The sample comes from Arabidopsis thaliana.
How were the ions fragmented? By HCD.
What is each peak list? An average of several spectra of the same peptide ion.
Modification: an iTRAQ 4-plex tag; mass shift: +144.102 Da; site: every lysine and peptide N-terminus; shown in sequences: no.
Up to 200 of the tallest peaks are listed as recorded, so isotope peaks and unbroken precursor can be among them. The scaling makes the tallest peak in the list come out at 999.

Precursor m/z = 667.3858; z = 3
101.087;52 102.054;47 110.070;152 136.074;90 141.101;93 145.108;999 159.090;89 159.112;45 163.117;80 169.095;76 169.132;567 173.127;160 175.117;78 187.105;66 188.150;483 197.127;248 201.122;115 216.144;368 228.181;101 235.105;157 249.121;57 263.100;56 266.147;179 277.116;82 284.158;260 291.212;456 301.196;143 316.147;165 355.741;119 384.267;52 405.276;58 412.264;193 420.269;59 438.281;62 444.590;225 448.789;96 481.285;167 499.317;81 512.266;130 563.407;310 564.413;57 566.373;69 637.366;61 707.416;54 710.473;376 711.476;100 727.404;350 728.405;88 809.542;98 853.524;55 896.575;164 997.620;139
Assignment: APVSLDFETSVFKK (prob. 99%)
Mods: only the fixed ones; Molecular formula: C85[13C]9H150N19[15N]3O25; Calculated mass: 1999.1355 Da; Matched intensity: 84%; Source protein: Ketol-acid reductoisomerase, chloroplastic (At3g58610, Q05758); Position in protein: 76-89; Protein's organism: Arabidopsis thaliana; Order not shown by the fragments: P2-V3, S4-D6, F7-E8
Fragment annotation: 145.108 (cleaved tag), 169.132 (PV-CO internal), 188.150 (a1), 291.212 (y1), 710.473 (y3), 216.144 (b1), 727.404 (b6), 563.407 (y2), 284.158 (PVS internal), 197.127 (PV internal), 412.264 (b3), 266.147 (PVS-H2O internal), 481.285 (b4-H2O), 316.147 (SLD internal), 896.575 (y5), 173.127 (SL-CO internal), 235.105 (DF-CO internal), 997.620 (y6), 512.266 (PVSLD internal), 355.741 (y3²⁺), 201.122 (SL internal), 711.476 (y3 13C), 809.542 (y4), 448.789 (y5²⁺), 728.405 (b6 13C), 277.116 (FE internal), 499.317 (y6²⁺), 169.095 (VS-H2O internal), 187.105 (VS internal), 637.366 (y8²⁺), 420.269 (FK internal), 405.276 (y4²⁺), 564.413 (y2 13C), 249.121 (FE-CO internal), 263.100 (DF internal), 384.267 (a3), 102.054 (imm(E)), 159.112 (VS-CO internal)